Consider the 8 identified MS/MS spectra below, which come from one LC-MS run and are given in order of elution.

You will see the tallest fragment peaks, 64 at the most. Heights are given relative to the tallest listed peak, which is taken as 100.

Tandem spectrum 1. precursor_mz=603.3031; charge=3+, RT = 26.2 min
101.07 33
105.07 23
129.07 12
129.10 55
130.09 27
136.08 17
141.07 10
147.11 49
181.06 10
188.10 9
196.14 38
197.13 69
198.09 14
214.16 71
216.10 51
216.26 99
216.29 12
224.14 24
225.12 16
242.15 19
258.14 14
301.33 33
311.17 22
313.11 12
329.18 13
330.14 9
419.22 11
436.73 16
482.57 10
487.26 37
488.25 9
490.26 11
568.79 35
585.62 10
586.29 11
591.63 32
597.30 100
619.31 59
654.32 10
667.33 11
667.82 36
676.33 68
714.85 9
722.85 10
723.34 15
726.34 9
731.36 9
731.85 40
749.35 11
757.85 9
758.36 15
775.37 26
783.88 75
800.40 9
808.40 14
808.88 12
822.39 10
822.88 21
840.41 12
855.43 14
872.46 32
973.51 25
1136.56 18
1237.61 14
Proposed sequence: QLSQNTYTPREAGSQK 99%
Formula: C75H122N24O28
Bonds covered: 12 of 15
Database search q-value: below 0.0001
Protein match: Transferrin receptor protein 1 (Tfrc, Q62351)
Protein positions: 148-163
Assignments: y1 = 147.11 | y4 = 419.22 | y5 = 490.26 | y6 = 619.31 | y8 = 872.46 | y8^2 = 436.73 | y9 = 973.51 | y9^2 = 487.26 | y10 = 1136.56 | y10^2 = 568.79 | y11 = 1237.61 | y12^2 = 676.33 | y14^2 = 783.88 | y15^2 = 840.41 | b2 = 242.15 | b3 = 329.18 | y1-H2O = 129.10 | y1-NH3 = 130.09 | y2-NH3 = 258.14 | y8-NH3 = 855.43 | y12-H2O^2 = 667.33 | y12-NH3^2 = 667.82 | y13-H2O^2 = 731.36 | y13-NH3^2 = 731.85 | y14-NH3^2 = 775.37 | b2-H2O = 224.14 | b2-NH3 = 225.12 | b3-H2O = 311.17 | b6-H2O = 654.32 | b13-H2O^2 = 714.85 | b14-H2O^2 = 758.36 | b15-H2O^2 = 822.39 | b15-NH3^2 = 822.88 | a1 = 101.07 | a2 = 214.16 | parent-H2O^3 = 597.30 | internal AG = 129.07 | internal SQ-CO = 188.10 | internal SQ-H2O = 198.09 | internal SQ = 216.10 | internal SQN = 330.14 | imm Y = 136.08

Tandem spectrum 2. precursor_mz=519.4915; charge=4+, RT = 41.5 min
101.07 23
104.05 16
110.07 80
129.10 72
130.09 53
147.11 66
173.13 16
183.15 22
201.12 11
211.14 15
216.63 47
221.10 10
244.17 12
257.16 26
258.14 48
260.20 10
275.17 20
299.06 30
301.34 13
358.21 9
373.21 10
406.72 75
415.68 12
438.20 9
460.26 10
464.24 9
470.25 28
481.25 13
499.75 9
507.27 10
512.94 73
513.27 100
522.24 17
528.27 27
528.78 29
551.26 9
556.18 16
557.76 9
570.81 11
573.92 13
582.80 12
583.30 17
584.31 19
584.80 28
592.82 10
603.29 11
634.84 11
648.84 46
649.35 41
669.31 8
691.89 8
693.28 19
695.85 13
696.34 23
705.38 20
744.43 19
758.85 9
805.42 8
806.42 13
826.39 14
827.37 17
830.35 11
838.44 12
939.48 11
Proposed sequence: M[+15.9949]HARDFTVSALHGDMDQK 90%
Formula: C86H135N27O29S2
Bonds covered: 6 of 17
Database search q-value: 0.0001
Protein match: Eukaryotic initiation factor 4A-II (Eif4a2, P10630)
Protein positions: 293-310
Assignments: y1 = 147.11 | y2 = 275.17 | y6 = 693.28 | y7 = 830.35 | y7^2 = 415.68 | y10^2 = 551.26 | b7^2 = 438.20 | y1-H2O = 129.10 | y1-NH3 = 130.09 | y2-H2O = 257.16 | y2-NH3 = 258.14 | b2-CH4SO = 221.10 | b9-H2O^2 = 522.24 | b10-H2O^2 = 557.76 | imm Q = 101.07 | imm M = 104.05 | imm H = 110.07

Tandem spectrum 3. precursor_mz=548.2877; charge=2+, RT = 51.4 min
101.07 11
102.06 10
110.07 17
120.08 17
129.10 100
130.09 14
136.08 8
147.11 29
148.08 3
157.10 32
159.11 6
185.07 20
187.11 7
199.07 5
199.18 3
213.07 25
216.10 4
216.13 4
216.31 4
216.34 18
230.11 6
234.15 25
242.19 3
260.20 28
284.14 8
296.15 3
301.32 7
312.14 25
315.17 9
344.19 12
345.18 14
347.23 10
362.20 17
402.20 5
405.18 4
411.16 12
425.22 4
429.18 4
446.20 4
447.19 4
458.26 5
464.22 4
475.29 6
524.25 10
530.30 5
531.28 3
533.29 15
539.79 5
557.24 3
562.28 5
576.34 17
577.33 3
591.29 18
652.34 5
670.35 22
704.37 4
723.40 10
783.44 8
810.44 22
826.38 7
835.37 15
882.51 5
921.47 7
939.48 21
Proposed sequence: GVESFTQISK 99%
Formula: C48H78N12O17
Bonds covered: 8 of 9
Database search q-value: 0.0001
Protein match: Metabotropic glutamate receptor 7 (Grm7, Q68ED2)
Protein positions: 234-243
Assignments: y1 = 147.11 | y2 = 234.15 | y3 = 347.23 | y4 = 475.29 | y5 = 576.34 | y6 = 723.40 | y6^2 = 362.20 | y7 = 810.44 | y8 = 939.48 | b2 = 157.10 | y1-NH3 = 130.09 | y2-H2O = 216.13 | y4-NH3 = 458.26 | y8-H2O = 921.47 | a2 = 129.10 | internal TQ = 230.11 | internal SFTQ = 464.22 | imm Q = 101.07 | imm E = 102.06 | imm F = 120.08

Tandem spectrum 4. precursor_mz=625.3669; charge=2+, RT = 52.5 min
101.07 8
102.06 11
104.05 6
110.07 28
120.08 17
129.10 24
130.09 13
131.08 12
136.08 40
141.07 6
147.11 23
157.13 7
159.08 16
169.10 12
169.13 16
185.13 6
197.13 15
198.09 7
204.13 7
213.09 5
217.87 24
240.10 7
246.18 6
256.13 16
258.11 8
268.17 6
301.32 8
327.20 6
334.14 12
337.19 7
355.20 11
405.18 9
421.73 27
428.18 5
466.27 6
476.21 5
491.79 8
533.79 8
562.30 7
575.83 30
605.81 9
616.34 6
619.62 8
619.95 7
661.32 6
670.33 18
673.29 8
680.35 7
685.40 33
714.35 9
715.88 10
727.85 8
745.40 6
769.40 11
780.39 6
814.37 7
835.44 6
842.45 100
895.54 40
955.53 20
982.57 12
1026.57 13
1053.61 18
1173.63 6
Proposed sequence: VPASPLPGLDRK 99%
Formula: C56H96N16O16
Bonds covered: 6 of 11
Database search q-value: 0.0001
Protein match: Serine/threonine-protein kinase MARK2 (Mark2, Q05512)
Protein positions: 450-461
Assignments: y1 = 147.11 | y6 = 685.40 | y8 = 895.54 | y9 = 982.57 | y9^2 = 491.79 | y10 = 1053.61 | y11^2 = 575.83 | b2 = 197.13 | b3 = 268.17 | b4 = 355.20 | y1-H2O = 129.10 | y1-NH3 = 130.09 | b4-H2O = 337.19 | a2 = 169.13 | a4 = 327.20 | internal PAS = 256.13

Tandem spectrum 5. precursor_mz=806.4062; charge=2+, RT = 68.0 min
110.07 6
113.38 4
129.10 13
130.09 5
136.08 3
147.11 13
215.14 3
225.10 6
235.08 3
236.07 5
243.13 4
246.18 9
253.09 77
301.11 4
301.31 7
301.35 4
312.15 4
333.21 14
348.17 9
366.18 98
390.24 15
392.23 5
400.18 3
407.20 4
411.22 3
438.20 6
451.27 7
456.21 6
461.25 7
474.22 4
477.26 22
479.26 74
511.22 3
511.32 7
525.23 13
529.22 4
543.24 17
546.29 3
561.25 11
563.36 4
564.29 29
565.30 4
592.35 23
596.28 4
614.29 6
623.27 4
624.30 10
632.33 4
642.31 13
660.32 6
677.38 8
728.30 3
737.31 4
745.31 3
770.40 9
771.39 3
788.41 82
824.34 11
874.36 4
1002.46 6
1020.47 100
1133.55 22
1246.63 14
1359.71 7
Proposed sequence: DHLLIPVSNSEMEK 99%
Formula: C69H114N18O24S
Bonds covered: 9 of 13
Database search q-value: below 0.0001
Protein match: N(G),N(G)-dimethylarginine dimethylaminohydrolase 1 (Ddah1, Q9CWS0)
Protein positions: 254-267
Assignments: y1 = 147.11 | y3 = 407.20 | y5 = 623.27 | y6 = 737.31 | y7 = 824.34 | y9 = 1020.47 | y10 = 1133.55 | y11 = 1246.63 | y12 = 1359.71 | b2 = 253.09 | b3 = 366.18 | b4 = 479.26 | b5 = 592.35 | y1-H2O = 129.10 | y1-NH3 = 130.09 | y9-H2O = 1002.46 | b2-H2O = 235.08 | b3-H2O = 348.17 | b4-H2O = 461.25 | b12-NH3^2 = 660.32 | a2 = 225.10 | a4 = 451.27 | imm H = 110.07

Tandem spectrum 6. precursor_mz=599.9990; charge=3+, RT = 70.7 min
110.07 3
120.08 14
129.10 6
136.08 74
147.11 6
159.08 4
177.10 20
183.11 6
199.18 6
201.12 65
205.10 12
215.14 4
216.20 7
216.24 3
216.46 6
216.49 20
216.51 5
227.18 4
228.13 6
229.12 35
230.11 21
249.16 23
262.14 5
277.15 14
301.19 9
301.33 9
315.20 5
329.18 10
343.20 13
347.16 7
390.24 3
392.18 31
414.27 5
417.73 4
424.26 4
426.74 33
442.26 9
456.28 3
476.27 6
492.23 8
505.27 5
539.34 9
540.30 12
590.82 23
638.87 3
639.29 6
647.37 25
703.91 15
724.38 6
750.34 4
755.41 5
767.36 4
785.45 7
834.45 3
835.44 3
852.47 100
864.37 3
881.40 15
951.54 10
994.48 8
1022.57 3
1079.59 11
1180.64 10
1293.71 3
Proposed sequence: DLYILTGAVPSEHRVK 99%
Formula: C81H132N22O24
Bonds covered: 11 of 15
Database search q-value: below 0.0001
Protein match: Endonuclease domain-containing 1 protein (Endod1, Q8C522)
Protein positions: 195-210
Assignments: y1 = 147.11 | y4 = 539.34 | y6 = 755.41 | y7 = 852.47 | y7^2 = 426.74 | y8 = 951.54 | y8^2 = 476.27 | y9 = 1022.57 | y10 = 1079.59 | y10^2 = 540.30 | y11 = 1180.64 | y11^2 = 590.82 | y12^2 = 647.37 | y13^2 = 703.91 | y14^2 = 785.45 | b2 = 229.12 | b3 = 392.18 | b4 = 505.27 | y1-H2O = 129.10 | y7-H2O = 834.45 | y7-NH3 = 835.44 | y7-H2O^2 = 417.73 | a2 = 201.12 | internal TG = 159.08 | internal IL-CO = 199.18 | internal LT = 215.14 | internal IL = 227.18 | internal GAV = 228.13 | internal TGA = 230.11 | internal LY-CO = 249.16 | internal LY = 277.15 | internal TGAV = 329.18 | internal LTGA = 343.20 | internal LYI = 390.24 | imm H = 110.07 | imm Y = 136.08

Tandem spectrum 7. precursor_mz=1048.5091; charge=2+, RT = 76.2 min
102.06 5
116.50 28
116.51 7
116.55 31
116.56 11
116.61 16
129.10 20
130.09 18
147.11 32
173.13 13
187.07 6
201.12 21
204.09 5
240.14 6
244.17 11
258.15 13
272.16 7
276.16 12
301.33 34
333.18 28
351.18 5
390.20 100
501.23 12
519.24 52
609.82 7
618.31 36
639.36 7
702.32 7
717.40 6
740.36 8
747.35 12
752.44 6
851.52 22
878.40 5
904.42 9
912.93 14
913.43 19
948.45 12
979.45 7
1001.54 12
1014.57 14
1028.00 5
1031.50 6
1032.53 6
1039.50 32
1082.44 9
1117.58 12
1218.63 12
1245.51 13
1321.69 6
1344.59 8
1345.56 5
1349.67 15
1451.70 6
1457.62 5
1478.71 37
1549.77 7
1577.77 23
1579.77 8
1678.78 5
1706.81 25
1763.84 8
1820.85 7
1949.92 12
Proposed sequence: SLAPNRIVYCTMEVEGGEK 99%
Formula: C89H146N24O30S2
Bonds covered: 15 of 18
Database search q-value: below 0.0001
Protein match: Calcium-dependent secretion activator 1 (Cadps, Q80TJ1)
Protein positions: 410-428
Assignments: y1 = 147.11 | y2 = 276.16 | y3 = 333.18 | y4 = 390.20 | y5 = 519.24 | y6 = 618.31 | y7 = 747.35 | y8 = 878.40 | y9 = 979.45 | y10 = 1082.44 | y11 = 1245.51 | y12 = 1344.59 | y16^2 = 912.93 | y17^2 = 948.45 | b2 = 201.12 | b3 = 272.16 | b6 = 639.36 | b7 = 752.44 | b8 = 851.52 | b9 = 1014.57 | b10 = 1117.58 | b11 = 1218.63 | b11^2 = 609.82 | b12 = 1349.67 | b13 = 1478.71 | b14 = 1577.77 | b15 = 1706.81 | b16 = 1763.84 | b17 = 1820.85 | b18 = 1949.92 | y1-H2O = 129.10 | y1-NH3 = 130.09 | y2-H2O = 258.15 | y5-H2O = 501.23 | y16-NH3^2 = 904.42 | a2 = 173.13 | a3 = 244.17 | parent-H2O^2 = 1039.50 | internal EG = 187.07 | imm E = 102.06 | y16^2 iso1 = 913.43

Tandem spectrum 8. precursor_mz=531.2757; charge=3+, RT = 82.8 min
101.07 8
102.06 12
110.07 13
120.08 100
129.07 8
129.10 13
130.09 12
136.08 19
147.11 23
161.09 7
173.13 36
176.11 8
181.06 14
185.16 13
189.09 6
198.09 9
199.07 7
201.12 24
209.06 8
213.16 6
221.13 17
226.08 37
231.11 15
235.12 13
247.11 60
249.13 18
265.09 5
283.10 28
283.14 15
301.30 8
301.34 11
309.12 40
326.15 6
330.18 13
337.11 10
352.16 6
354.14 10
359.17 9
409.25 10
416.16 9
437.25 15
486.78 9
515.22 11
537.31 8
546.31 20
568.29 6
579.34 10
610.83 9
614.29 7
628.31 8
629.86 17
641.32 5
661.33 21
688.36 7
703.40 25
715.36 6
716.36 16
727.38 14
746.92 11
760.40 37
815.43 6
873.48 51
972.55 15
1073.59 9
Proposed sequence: ENGAFTVLVDHYVK 99%
Formula: C73H110N18O22
Bonds covered: 9 of 13
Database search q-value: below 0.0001
Protein match: Isoleucine--tRNA ligase, cytoplasmic (Iars1, Q8BU30)
Protein positions: 301-314
Assignments: y1 = 147.11 | y3 = 409.25 | y4 = 546.31 | y5 = 661.33 | y6 = 760.40 | y7 = 873.48 | y7^2 = 437.25 | y8 = 972.55 | y8^2 = 486.78 | y9 = 1073.59 | y9^2 = 537.31 | y10^2 = 610.83 | y1-H2O = 129.10 | y1-NH3 = 130.09 | b2-H2O = 226.08 | b3-H2O = 283.10 | b4-H2O = 354.14 | a1 = 102.06 | internal GA-CO = 101.07 | internal GA = 129.07 | internal TV-CO = 173.13 | internal VL-CO = 185.16 | internal TV = 201.12 | internal VL = 213.16 | internal FT-CO = 221.13 | internal FT-H2O = 231.11 | internal FT = 249.13 | internal VDH = 352.16 | internal DHY = 416.16 | internal VDHY = 515.22 | imm H = 110.07 | imm F = 120.08 | imm Y = 136.08

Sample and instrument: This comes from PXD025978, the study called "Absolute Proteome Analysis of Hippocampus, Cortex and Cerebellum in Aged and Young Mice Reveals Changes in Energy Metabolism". The sample under study is from Mus musculus. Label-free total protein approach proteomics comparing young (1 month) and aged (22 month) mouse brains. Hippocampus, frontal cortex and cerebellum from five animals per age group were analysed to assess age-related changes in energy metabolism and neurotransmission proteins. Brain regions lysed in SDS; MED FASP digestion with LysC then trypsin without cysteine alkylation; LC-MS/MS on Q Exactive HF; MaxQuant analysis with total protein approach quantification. Peptides were produced with trypsin as the protease. Fragment spectra were generated by HCD and measured on Q Exactive HF.